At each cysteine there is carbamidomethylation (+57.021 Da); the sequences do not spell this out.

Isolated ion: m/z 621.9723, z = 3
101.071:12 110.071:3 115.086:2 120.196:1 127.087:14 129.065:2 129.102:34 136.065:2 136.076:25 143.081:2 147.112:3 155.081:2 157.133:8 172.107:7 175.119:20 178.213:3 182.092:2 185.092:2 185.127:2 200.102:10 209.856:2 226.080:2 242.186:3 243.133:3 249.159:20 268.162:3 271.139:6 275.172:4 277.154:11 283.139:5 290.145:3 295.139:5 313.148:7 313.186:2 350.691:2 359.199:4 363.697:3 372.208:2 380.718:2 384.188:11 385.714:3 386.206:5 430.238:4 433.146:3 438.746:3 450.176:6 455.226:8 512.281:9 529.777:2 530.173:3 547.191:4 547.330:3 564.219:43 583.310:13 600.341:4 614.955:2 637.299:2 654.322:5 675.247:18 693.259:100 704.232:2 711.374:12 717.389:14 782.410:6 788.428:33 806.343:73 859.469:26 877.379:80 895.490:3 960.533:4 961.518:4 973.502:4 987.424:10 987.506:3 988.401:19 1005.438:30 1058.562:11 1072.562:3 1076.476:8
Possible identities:
1. YLKPSQAAQAIENCDR [99%]
Mods: only the fixed ones
Chemical formula: C78H126N24O27S
Calculated mass: 1862.8945 Da
Error: +0.3 ppm
Share of listed intensity explained: 76%
Identified fragments: {"y1+": 175.119, "y2+": 290.145, "y3+": 450.176, "y4+": 564.219, "y5+": 693.259, "y6+": 806.343, "y7+": 877.379, "y8+": 1005.438, "y9+": 1076.476, "b2+": 277.154, "b6+": 717.389, "b6++": 359.199, "b7+": 788.428, "b8+": 859.469, "b8++": 430.238, "b10+": 1058.562, "y3-NH3+": 433.146, "y4-NH3+": 547.191, "y5-H2O+": 675.247, "y8-H2O+": 987.424, "b7-H2O++": 385.714, "b7-NH3++": 386.206, "a2+": 249.159, "internal AA-CO": 115.086, "internal AA": 143.081, "internal AI-CO": 157.133, "internal QA-CO": 172.107, "internal PS": 185.092, "internal AI": 185.127, "internal QA": 200.102, "internal LK": 242.186, "internal IE": 243.133, "internal QAA": 271.139, "internal PSQ-H2O": 295.139, "internal PSQ": 313.148, "internal KPS": 313.186, "internal PSQA": 384.188, "internal PSQAA": 455.226, "imm Q": 101.071, "imm Y": 136.076}

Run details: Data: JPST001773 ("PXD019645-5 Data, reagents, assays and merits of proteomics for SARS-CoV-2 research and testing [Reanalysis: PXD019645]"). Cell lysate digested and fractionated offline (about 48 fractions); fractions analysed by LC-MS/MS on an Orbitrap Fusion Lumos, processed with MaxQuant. Proteins were proteolysed with trypsin. The spectra were recorded on Orbitrap Fusion Lumos.